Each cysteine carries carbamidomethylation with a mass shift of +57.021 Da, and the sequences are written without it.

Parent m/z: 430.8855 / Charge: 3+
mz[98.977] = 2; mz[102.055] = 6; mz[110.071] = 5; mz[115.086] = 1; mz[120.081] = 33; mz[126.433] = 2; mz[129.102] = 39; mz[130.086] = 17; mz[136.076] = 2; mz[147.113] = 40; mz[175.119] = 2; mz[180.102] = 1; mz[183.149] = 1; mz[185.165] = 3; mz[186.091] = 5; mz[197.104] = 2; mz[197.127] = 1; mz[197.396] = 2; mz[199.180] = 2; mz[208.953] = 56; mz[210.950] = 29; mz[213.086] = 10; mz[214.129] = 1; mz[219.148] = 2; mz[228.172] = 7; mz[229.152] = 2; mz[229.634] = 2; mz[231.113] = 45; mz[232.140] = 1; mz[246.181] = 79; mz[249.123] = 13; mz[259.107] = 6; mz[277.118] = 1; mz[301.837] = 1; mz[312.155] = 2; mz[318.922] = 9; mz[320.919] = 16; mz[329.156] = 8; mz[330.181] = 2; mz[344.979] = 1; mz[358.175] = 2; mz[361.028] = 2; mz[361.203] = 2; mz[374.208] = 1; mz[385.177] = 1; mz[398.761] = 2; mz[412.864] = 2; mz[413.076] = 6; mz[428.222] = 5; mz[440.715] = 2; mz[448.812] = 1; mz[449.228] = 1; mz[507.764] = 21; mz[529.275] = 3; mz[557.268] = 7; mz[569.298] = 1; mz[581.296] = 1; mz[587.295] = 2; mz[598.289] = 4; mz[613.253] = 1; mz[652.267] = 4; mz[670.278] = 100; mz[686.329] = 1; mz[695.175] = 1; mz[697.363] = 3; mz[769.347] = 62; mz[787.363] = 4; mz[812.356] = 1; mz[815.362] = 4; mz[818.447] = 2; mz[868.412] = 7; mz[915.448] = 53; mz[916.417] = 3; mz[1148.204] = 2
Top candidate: EFVGRDEPDVK
ID confidence: strong, 90%
Alternative assignments: none found
Chemical formula: C56H87N15O20
Precursor error: +7.3 ppm
Share of listed intensity explained: 44%
Bonds covered: 6 of 10
From protein: Phosphoglucomutase (SMACR_04221, A0A8S8ZTC5)
Location: 543-553
Organism: Sordaria macrospora
Observed mass: 1289.635 Da
Assigned peaks:
a1: 102.06
Imm-F: 120.08
y1-H2O: 129.10
y1-NH3: 130.09
y1: 147.11
y2-H2O: 228.17
y2-NH3: 229.15
y4^2+: 229.63
y2: 246.18
a2: 249.12
b2-H2O: 259.11
b2: 277.12
internal PDV: 312.16
internal GRD: 329.16
b3-H2O: 358.18
internal VGRD: 428.22
y8-H2O^2+: 449.23
y9^2+: 507.76
y5-H2O: 569.30
y10^2+: 581.30
b6-H2O: 686.33
b7-H2O: 815.36
y8: 915.45

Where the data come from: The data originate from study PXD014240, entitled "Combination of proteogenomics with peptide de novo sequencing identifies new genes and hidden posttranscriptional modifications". Sample source (organism): Sordaria macrospora. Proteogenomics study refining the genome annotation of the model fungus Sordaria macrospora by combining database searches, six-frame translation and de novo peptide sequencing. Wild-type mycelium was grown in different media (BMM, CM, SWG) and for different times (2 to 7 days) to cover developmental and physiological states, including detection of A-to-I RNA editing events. Protease for the digest: trypsin.